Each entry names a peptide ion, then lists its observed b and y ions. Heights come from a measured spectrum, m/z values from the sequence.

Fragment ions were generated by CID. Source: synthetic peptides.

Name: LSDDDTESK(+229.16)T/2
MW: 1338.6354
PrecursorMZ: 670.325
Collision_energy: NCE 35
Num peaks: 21
201.123 20 b2
316.150 20 b3
397.727 20 y5++
431.177 80 b4
477.323 140 y2
512.753 10 y7++
546.204 160 b5
564.355 440 y3
570.267 70 y8++
610.796 999 b9++
613.783 90 y9++
647.252 130 b6
693.398 230 y4
776.294 140 b7
794.446 180 y5
863.326 40 b8
909.473 130 y6
1024.500 40 y7
1139.526 70 y8
1220.584 10 b9
1226.559 20 y9

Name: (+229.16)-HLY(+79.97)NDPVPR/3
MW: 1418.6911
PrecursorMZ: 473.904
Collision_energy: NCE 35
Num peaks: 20
175.119 60 y1
234.650 70 y4++
240.660 10 b2++
272.172 180 y2
362.175 519 b3++
367.229 310 b1
371.240 40 y3
419.197 270 b4++
468.293 999 y4
480.313 180 b2
525.236 90 b6++
527.242 60 y8++
574.771 40 b7++
583.320 50 y5
623.297 20 b8++
697.363 100 y6
723.343 40 b3
837.386 20 b4
940.392 20 y7
952.413 80 b5

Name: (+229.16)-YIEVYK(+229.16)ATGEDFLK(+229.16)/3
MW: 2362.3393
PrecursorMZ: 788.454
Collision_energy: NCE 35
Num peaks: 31
376.276 270 y1
393.234 100 b1
440.753 30 y5++
469.263 30 y6++
489.360 80 y2
506.318 110 b2
555.306 20 y8++
627.879 250 b6++
635.360 190 b3
636.428 480 y3
663.397 200 b7++
713.921 190 b8++
733.935 150 y9++
734.429 230 b4
742.432 90 b9++
751.455 220 y4
806.953 230 b10++
815.466 230 y10++
865.000 999 y11++
880.498 60 y5
897.492 80 b5
929.522 280 y12++
937.519 340 y6
986.064 270 y13++
994.543 220 b13++
1038.567 160 y7
1109.604 120 y8
1254.750 30 b6
1325.787 10 b7
1466.862 10 y9
1727.926 10 b11

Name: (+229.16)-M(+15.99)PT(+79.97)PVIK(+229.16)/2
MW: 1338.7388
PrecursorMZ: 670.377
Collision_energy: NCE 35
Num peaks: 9
376.276 100 y1
377.206 240 b1
489.360 70 y2
655.272 50 b3
685.481 999 y4
851.394 20 b5
866.495 60 y5
963.548 170 y6
964.478 100 b6

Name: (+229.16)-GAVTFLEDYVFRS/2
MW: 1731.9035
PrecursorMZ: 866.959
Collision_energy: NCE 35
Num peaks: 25
262.151 10 y2
287.192 60 b1
358.229 150 b2
409.219 40 y3
457.297 160 b3
458.214 30 y7++
508.288 20 y4
558.345 130 b4
671.351 999 y5
688.348 10 y11++
705.413 230 b5
786.378 200 y6
814.438 370 b12++
818.497 160 b6
915.421 70 y7
947.540 230 b7
1028.505 110 y8
1062.567 989 b8
1175.573 110 y9
1225.630 120 b9
1276.621 200 y10
1324.699 110 b10
1375.689 80 y11
1446.726 40 y12
1471.767 30 b11

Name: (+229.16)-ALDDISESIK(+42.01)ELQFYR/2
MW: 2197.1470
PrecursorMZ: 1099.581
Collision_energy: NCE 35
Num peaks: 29
414.291 70 b2
485.251 20 y3
529.318 699 b3
569.816 10 y8++
613.309 100 y4
644.345 999 b4
672.366 10 b10++
726.393 290 y5
757.429 380 b5
844.461 160 b6
855.436 90 y6
930.993 10 b14++
973.504 210 b7
1025.542 190 y7
1060.536 180 b8
1138.625 180 y8
1173.620 100 b9
1225.658 460 y9
1343.726 270 b10
1354.700 120 y10
1441.732 749 y11
1472.768 250 b11
1554.816 909 y12
1585.852 130 b12
1669.843 579 y13
1713.911 30 b13
1784.870 160 y14
1860.979 50 b14
1897.954 50 y15